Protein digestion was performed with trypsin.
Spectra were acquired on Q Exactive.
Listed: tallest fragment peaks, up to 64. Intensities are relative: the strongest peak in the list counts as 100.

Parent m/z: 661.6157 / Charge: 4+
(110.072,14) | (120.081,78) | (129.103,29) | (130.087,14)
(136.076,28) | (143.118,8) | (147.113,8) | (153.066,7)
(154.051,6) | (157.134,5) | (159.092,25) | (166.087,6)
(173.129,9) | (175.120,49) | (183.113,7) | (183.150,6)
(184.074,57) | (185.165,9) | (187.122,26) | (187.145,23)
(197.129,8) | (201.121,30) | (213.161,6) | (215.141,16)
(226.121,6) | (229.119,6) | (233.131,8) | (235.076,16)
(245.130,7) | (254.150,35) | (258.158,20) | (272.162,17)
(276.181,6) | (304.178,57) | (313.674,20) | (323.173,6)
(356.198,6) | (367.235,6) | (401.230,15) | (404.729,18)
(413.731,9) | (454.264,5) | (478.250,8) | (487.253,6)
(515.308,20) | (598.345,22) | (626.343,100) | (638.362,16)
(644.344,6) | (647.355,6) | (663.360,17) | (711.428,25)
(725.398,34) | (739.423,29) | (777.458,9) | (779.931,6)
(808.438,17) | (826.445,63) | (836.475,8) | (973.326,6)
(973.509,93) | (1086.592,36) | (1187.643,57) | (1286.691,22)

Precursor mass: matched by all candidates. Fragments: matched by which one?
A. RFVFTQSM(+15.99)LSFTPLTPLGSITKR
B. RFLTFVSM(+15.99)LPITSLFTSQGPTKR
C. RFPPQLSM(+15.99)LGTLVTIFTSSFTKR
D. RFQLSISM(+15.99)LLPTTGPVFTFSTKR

RFPPQLSM(+15.99)LGTLVTIFTSSFTKR (C).

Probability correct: 99%
Fragment annotation: 120.081 is imm F, 175.120 is y1, 185.165 is int(LV-CO), 187.145 is int(TL-CO), 197.129 is int(TL-H2O), 201.121 is b3^2+, 213.161 is int(LV), 215.141 is int(TL), 226.121 is int(PQ), 235.076 is int(SM(+15.99)), 245.130 is int(FP), 254.150 is int(LGT-H2O), 272.162 is int(LGT), 276.181 is a2, 304.178 is b2, 313.674 is b5^2+, 323.173 is int(PPQ), 401.230 is b3, 404.729 is b7-H2O^2+, 413.731 is b7^2+, 478.250 is b8-H2O^2+, 487.253 is b8^2+, 598.345 is a5, 626.343 is b5, 638.362 is y5, 711.428 is a6, 725.398 is y6, 739.423 is b6, 808.438 is b7-H2O, 826.445 is b7, 973.509 is b8, 1086.592 is b9, 1187.643 is y10, 1286.691 is y11